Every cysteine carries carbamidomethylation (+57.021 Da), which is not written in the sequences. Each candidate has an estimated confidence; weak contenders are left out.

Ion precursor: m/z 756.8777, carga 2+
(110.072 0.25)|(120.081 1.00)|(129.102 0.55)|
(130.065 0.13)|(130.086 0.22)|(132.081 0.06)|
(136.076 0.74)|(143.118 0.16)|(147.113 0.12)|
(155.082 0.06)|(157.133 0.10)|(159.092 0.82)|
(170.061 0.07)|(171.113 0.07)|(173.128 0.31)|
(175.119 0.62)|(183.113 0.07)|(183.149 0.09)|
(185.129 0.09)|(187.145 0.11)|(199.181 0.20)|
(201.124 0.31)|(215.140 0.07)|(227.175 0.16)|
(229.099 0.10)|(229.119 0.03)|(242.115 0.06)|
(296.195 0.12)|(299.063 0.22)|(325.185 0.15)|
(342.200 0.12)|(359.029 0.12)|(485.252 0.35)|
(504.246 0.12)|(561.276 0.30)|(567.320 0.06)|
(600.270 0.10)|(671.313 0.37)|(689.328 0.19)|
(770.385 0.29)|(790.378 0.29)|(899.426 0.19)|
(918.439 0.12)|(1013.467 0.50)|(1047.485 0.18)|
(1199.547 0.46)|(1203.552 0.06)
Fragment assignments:
- imm. F, 120.081
- imm. Y, 136.076
- internal VA-CO, 143.118
- imm. W, 159.092
- internal VA, 171.113
- a2, 173.128
- y1, 175.119
- b2-H2O, 183.113
- b2, 201.124
- internal EV, 229.119
- b3-H2O, 296.195
- y3, 485.252
- y4, 600.270
- y5, 671.313
- y6, 770.385
- y7, 899.426
- y8, 1013.467
- y9, 1199.547
Best candidate: LSIWNEVADFYR
Match confidence: very high, 99%
Chemical formula: C71H101N17O20; Monoisotopic mass: 1511.7409 Da; Precursor mass error: -0.0 ppm; Explained intensity: 60%; Bonds covered: 9 of 11; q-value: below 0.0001; Precursor neutral mass: 1511.741 Da; Residues whose order the peaks leave open: L1-S2, F10-Y11

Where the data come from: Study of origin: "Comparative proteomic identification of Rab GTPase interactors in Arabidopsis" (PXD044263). Organism of origin: Arabidopsis thaliana. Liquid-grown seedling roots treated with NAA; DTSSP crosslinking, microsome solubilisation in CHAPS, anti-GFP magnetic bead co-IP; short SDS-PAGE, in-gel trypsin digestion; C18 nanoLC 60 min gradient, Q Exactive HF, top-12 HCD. Sample details: strain: Col-0; material: roots; treatment: naphthyl acetic acid; dose: 5 µM; time: 3 days after treatment (17 days growth); medium: 0.3x Murashige and Skoog, 1% sucrose, liquid; extract: anti-GFP co-immunoprecipitation of crosslinked microsomes. Enzyme: trypsin.